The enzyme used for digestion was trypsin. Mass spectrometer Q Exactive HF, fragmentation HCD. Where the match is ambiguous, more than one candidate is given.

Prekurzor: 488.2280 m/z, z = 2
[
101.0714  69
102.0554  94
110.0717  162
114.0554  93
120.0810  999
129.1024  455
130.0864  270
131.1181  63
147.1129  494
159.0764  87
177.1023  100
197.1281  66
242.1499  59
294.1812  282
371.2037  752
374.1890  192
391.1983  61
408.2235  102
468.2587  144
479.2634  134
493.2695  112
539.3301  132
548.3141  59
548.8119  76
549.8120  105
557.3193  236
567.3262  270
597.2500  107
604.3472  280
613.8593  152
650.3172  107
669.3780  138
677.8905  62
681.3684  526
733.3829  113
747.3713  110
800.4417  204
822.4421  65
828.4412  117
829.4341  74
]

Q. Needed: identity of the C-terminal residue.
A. Residue: lysine (K).

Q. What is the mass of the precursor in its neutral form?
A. From (m/z − 1.00728) × 2 we get 974.441 Da.

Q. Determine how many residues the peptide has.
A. Length: 9 residues.

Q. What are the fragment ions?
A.
102.0554 immonium E
114.0554 b1
129.1024 y1-H2O
130.0864 y1-NH3
147.1129 y1
374.1890 y7 2+
650.3172 y6
747.3713 y7

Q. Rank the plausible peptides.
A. [Acetyl]-ADPAECSIK
ID confidence: 99%
Also possible: none

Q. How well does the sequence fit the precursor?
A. Theoretical m/z = 488.2262, thus error = +3.6 ppm.

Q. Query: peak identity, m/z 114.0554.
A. The peak at m/z 114.0554 comes from b1, that is, the first residue (A), charge 1+.